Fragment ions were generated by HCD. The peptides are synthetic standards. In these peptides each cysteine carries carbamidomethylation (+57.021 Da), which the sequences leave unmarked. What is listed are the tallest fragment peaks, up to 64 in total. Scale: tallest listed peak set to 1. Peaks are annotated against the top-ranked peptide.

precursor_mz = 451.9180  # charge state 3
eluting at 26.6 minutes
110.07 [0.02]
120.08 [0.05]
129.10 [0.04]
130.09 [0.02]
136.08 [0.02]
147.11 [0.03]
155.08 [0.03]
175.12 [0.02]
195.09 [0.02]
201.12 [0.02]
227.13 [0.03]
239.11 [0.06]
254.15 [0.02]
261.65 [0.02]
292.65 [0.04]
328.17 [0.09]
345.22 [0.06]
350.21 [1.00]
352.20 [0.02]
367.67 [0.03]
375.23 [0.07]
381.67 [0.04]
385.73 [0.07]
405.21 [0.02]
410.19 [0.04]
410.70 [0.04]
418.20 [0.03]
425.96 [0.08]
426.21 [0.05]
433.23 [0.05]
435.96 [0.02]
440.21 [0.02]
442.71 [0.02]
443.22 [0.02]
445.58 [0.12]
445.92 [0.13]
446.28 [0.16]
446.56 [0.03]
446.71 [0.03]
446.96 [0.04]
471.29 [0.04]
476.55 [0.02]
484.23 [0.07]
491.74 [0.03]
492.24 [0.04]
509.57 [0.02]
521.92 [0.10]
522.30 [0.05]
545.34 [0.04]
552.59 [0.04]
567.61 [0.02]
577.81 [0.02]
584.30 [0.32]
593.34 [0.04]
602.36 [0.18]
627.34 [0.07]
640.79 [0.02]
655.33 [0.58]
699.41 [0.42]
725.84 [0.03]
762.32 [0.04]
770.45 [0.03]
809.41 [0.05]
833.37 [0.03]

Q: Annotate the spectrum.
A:
* 155.08 = int. PG
* 175.12 = y1
* 201.12 = int. VT
* 227.13 = b4(2+)
* 254.15 = int. PGV
* 292.65 = b5(2+)
* 328.17 = b6(2+)
* 345.22 = y3
* 350.21 = y7(2+)
* 385.73 = y8(2+)
* 405.21 = b8(2+)
* 445.92 = p-18(3+)
* 446.28 = y4
* 545.34 = y5
* 584.30 = b5
* 602.36 = y6
* 627.34 = a6
* 655.33 = b6
* 699.41 = y7
* 770.45 = y8
* 809.41 = b8

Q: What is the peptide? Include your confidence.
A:
1) RQPAMAPGVTGLR	near certain

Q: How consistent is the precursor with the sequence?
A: The theoretical value, m/z 451.9188, yields a relative error of -1.9 ppm.